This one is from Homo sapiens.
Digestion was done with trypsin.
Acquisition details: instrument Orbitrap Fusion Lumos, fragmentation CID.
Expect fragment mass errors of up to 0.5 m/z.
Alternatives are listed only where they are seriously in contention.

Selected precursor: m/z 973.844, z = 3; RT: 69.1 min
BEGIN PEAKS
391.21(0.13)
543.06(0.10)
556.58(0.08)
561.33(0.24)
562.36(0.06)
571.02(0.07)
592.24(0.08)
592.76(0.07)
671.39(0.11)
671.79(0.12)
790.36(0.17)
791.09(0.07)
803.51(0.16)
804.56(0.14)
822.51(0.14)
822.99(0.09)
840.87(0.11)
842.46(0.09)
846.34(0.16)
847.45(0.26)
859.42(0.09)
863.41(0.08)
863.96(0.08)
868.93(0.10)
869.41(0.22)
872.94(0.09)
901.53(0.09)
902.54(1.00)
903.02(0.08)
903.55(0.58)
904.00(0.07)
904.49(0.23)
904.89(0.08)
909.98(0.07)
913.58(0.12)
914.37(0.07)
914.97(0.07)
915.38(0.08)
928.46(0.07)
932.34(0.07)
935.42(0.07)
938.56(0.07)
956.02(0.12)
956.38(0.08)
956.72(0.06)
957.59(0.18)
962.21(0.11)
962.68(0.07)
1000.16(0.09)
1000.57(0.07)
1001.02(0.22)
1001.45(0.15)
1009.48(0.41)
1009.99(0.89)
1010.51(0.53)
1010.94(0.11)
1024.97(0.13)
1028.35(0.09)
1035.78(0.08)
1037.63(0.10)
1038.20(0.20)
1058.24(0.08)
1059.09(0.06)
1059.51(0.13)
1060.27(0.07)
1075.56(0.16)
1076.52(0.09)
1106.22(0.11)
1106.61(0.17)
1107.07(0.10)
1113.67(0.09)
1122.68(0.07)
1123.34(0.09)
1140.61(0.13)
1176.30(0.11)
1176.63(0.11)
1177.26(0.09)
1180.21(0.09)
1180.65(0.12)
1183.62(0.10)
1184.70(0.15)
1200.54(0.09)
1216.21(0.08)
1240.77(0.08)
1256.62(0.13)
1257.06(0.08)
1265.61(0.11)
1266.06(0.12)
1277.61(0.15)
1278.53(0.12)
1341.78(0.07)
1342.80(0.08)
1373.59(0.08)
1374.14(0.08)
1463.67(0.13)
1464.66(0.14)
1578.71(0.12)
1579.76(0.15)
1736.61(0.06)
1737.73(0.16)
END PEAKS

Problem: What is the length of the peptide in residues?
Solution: 26 residues in total.

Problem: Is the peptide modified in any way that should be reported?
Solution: Modified: yes (a TMTpro tag on K3).

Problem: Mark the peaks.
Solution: 391.21 (y3), 561.33 (y5), 562.36 (y5 13C), 671.39 (b11^2), 790.36 (y15^2), 803.51 (b5), 840.87 (y16^2), 846.34 (y8), 868.93 (y17^2), 872.94 (b15^2), 902.54 (b6), 904.89 (y18^2), 956.38 (y9-H2O), 1000.57 (y20-H2O^2), 1009.48 (y20^2), 1037.63 (b18^2), 1059.51 (y21^2), 1075.56 (y10), 1076.52 (y10 13C), 1113.67 (b20-H2O^2), 1122.68 (b20^2), 1176.63 (y11), 1180.21 (b21^2), 1183.62 (b9), 1240.77 (b10), 1277.61 (y12), 1278.53 (y12 13C), 1341.78 (b11), 1463.67 (y14), 1464.66 (y14 13C), 1578.71 (y15)

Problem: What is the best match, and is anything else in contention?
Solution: VDK[TMTpro]GVVPLAGTDGETTTQGLDGLSER
ID confidence: 0.99

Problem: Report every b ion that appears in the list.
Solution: b5, b6, b9, b10, b11, b15, b18, b20 and b21.

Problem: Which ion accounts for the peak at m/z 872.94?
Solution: The m/z 872.94 peak is b15^2, meaning the first 15 residues (VDKGVVPLAGTDGET), charge 2+.

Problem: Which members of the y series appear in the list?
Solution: y3, y5, y8, y10, y11, y12, y14, y15, y16, y17, y18, y20 and y21.

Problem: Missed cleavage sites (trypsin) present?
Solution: The peptide has 1, after K3.